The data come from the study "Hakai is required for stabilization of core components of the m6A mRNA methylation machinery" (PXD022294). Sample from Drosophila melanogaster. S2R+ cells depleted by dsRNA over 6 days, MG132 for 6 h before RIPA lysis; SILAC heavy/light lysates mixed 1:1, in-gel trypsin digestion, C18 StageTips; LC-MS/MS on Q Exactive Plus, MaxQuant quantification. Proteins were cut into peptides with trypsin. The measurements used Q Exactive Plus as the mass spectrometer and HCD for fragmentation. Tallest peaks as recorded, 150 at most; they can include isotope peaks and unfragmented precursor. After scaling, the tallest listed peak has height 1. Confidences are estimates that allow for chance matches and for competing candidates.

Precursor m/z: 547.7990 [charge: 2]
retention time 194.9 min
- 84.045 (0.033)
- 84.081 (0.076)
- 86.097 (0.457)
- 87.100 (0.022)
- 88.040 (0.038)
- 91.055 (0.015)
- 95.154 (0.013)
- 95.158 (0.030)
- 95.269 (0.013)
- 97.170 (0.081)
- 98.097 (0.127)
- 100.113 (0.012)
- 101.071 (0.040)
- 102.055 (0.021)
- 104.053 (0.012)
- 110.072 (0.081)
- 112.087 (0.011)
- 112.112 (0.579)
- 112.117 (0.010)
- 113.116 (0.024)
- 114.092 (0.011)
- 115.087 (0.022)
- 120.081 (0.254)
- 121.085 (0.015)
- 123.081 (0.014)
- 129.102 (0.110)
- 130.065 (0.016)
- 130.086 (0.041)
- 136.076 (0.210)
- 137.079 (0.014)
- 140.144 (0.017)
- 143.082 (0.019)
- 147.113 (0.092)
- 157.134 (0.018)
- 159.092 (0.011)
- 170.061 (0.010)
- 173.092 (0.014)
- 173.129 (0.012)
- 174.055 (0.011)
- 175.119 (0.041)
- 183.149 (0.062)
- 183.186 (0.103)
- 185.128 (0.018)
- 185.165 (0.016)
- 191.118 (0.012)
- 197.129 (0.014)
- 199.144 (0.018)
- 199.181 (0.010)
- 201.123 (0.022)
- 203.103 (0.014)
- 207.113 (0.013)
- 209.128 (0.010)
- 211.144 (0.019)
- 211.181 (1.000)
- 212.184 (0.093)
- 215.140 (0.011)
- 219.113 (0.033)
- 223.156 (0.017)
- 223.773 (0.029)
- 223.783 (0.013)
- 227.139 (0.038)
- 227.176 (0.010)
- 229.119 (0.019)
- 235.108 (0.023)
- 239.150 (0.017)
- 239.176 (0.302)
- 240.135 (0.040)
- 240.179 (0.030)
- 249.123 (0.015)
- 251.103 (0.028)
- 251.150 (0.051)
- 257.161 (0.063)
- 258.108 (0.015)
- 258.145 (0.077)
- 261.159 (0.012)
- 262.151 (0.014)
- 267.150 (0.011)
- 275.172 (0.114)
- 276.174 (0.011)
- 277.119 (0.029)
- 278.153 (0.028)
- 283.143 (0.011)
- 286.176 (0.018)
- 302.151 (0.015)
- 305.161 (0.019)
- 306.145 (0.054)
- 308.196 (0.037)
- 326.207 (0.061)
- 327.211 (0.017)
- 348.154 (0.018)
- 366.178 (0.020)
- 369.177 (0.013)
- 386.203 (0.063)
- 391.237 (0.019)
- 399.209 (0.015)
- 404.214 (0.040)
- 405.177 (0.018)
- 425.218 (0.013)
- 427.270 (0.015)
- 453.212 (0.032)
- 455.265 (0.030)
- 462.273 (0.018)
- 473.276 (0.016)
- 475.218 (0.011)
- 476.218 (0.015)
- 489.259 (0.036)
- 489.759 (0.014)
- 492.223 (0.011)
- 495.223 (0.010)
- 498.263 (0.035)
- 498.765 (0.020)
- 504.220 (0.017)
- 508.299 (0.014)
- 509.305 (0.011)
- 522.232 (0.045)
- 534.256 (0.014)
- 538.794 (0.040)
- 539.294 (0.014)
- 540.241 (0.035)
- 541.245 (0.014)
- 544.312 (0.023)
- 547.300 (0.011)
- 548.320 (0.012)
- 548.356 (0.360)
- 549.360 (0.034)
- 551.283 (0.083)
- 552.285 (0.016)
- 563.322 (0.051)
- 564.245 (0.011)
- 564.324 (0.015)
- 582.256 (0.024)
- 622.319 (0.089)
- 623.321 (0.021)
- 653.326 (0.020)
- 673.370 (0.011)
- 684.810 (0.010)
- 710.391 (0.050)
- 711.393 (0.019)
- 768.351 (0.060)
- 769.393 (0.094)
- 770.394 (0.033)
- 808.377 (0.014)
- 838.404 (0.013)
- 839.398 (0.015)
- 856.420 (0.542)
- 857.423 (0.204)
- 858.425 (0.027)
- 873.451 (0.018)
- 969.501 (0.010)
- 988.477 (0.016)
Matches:
1) [+26.0157]-VLSFAFEQK (likely, 75%)
2) anything else (long shot, 25%)
Measured neutral mass: 1093.583 Da
Labelled peaks: {"211.181": "a2", "856.420": "y7", "86.097": "L/I immonium", "239.176": "b2", "120.081": "F immonium", "857.423": "y7 13C", "98.097": "a1", "275.172": "y2", "129.102": "y1-H2O", "769.393": "y6", "212.184": "a2 13C", "147.113": "y1", "622.319": "y5", "551.283": "y4", "258.145": "y2-NH3", "84.081": "K-NH3 immonium", "257.161": "y2-H2O", "386.203": "y3-H2O", "326.207": "b3", "306.145": "int. SFA", "130.086": "y1-NH3", "404.214": "y3", "538.794": "parent-H2O++", "101.071": "Q immonium", "308.196": "b3-H2O", "219.113": "int. FA", "770.394": "y6 13C", "84.045": "E-H2O immonium", "453.212": "int. SFAF", "240.179": "b2 13C", "455.265": "b4-H2O", "277.119": "int. FE", "858.425": "y7 13C2", "235.108": "int. SF", "544.312": "b5", "201.123": "int. LS", "87.100": "L/I immonium 13C", "623.321": "y5 13C", "102.055": "E immonium", "348.154": "int. AFE", "405.177": "int. FEQ", "327.211": "b3 13C", "552.285": "y4 13C", "473.276": "b4", "258.108": "int. EQ", "839.398": "y7-NH3", "121.085": "F immonium 13C", "476.218": "int. AFEQ", "249.123": "int. FE-CO", "539.294": "parent-H2O++ 13C", "534.256": "y4-NH3", "838.404": "y7-H2O", "207.113": "int. SF-CO", "191.118": "int. FA-CO", "173.129": "int. LS-CO", "276.174": "y2 13C", "673.370": "b6-H2O", "969.501": "y8", "495.223": "int. FAFE"}